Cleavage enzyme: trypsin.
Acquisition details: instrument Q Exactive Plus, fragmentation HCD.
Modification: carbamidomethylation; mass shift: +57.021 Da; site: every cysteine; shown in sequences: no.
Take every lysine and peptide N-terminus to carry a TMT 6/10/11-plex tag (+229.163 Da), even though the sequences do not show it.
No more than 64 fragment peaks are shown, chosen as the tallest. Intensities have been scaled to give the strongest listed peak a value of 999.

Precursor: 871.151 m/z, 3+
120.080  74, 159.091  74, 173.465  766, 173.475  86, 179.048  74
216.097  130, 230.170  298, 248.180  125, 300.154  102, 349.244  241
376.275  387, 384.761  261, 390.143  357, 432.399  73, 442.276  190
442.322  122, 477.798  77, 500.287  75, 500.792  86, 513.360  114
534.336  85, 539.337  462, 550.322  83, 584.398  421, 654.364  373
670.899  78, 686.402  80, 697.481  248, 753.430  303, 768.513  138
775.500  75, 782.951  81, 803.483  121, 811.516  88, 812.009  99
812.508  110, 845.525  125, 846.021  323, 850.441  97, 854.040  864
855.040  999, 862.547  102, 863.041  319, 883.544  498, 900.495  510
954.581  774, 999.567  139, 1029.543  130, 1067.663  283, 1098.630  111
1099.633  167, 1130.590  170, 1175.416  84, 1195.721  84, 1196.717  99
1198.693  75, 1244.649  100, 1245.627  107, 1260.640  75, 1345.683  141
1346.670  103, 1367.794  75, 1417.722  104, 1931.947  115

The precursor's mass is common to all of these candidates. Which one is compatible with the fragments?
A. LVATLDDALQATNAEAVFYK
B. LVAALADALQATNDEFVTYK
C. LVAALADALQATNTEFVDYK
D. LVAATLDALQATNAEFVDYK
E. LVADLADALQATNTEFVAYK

C
How many b and y ions does each candidate match? 5 for A, 15 for B, 18 for C, 9 for D and 5 for E.

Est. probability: 0.99
Annotated peaks: {"immonium F": 120.080, "int. TN": 216.097, "tag ion": 230.170, "int. LAD": 300.154, "y1+": 376.275, "b2+": 442.322, "b3+": 513.360, "y2+": 539.337, "b4+": 584.398, "y3+": 654.364, "b5+": 697.481, "y4+": 753.430, "b6+": 768.513, "b7+": 883.544, "y5+": 900.495, "b8+": 954.581, "y6+": 1029.543, "b9+": 1067.663, "y7+": 1130.590, "b10+": 1195.721, "b10+ isotope": 1196.717, "y9+": 1345.683, "b12+": 1367.794}